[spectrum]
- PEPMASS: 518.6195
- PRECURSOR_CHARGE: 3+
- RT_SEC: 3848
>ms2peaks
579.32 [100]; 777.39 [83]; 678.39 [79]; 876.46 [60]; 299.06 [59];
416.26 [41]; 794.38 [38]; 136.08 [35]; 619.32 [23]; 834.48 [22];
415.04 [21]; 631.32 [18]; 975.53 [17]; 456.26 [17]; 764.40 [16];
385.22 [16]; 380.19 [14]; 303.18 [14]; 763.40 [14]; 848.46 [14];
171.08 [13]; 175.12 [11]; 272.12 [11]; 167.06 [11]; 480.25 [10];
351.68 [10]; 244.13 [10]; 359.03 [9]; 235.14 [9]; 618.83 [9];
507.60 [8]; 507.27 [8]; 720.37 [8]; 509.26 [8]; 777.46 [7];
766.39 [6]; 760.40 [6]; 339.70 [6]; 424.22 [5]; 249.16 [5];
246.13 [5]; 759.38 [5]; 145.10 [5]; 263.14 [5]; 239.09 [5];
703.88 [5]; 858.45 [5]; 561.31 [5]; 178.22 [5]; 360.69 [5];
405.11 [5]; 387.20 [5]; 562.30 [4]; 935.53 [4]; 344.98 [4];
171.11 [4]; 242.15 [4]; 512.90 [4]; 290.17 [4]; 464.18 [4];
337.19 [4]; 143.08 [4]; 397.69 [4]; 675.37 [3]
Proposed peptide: RLN(deam)AYTGVVYLQR [almost certain]
Modifications: deamidation on N3
Chemical formula: C70H112N20O20
Calculated monoisotopic mass: 1552.8362 Da
Mass error: +0.3 ppm
Cleavages seen: 10 of 12
Source protein: Fibulin-2 (FBLN2, P98095)
Protein positions: 1134-1146
Organism: Homo sapiens
Residues the ladder does not order: R1-N3
Interpreted peaks: imm. Y (136.08), y1 (175.12), internal VY-CO (235.14), internal LQ (242.15), internal VY (263.14), y4²⁺ (290.17), y2 (303.18), y5²⁺ (339.70), b6-H2O²⁺ (351.68), b6²⁺ (360.69), b7-H2O²⁺ (380.19), b3 (385.22), y3 (416.26), b4 (456.26), y4-H2O (561.31), y4-NH3 (562.30), y4 (579.32), b5 (619.32), y5 (678.39), b6 (720.37), b7-H2O (759.38), b7 (777.39), y6 (777.46), y7 (834.48), a8 (848.46), b8-H2O (858.45), b8 (876.46), y8 (935.53), b9 (975.53)

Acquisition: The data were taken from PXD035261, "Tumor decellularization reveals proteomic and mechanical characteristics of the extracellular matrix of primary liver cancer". The sample material stems from Homo sapiens. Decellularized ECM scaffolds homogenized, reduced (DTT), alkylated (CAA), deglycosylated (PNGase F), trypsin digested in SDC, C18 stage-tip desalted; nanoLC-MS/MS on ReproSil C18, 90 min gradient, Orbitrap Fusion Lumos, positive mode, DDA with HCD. The protease here was trypsin. Precursors were fragmented using HCD; instrument: Orbitrap Fusion Lumos.